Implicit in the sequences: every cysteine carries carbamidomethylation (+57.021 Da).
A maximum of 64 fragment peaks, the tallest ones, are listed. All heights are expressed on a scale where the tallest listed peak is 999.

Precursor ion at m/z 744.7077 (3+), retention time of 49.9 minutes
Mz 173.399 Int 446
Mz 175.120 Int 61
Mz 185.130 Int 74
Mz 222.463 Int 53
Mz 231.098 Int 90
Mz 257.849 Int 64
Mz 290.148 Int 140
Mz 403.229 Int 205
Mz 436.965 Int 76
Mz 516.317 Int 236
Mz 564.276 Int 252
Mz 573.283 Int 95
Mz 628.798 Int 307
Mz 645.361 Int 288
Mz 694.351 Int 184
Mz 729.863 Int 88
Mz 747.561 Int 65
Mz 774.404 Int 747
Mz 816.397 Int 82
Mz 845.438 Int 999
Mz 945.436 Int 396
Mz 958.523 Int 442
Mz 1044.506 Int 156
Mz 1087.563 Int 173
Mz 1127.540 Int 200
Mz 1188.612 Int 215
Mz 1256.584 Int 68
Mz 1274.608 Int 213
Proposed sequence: LALACTDAEVTELAEELIDR, probability 0.99
Calculated mass: 2231.0991 Da | Mass error: +1.0 ppm | Matched intensity: 75% | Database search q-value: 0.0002 | From protein: Transcription-repair-coupling factor (mfd, A0A0D8FXS6) | Position in protein: 1008-1027 | Observed mass: 2231.101 Da | Order not fixed by the main ion series: L1-A2, L3-A8
What each peak is: 175.120 y1, 185.130 b2, 231.098 internal TE, 290.148 y2, 403.229 y3, 516.317 y4, 645.361 y5, 774.404 y6, 816.397 b8, 845.438 y7, 945.436 b9, 958.523 y8, 1044.506 b10, 1087.563 y9, 1127.540 b11-18, 1188.612 y10, 1256.584 b12-18, 1274.608 b12

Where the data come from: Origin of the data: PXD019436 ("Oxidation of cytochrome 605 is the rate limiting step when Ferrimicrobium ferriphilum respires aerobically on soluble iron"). Source organism: Ferrimicrobium acidiphilum DSM 19497. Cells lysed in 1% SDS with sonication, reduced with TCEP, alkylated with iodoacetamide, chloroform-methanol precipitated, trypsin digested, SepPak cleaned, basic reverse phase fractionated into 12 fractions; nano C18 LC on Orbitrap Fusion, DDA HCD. The sample: run type: fraction series; strain: DSM 19497; material: cells; fraction: basic reverse phase fraction 07. The digest was prepared with trypsin. The instrument was Orbitrap Fusion, and the fragmentation method was HCD.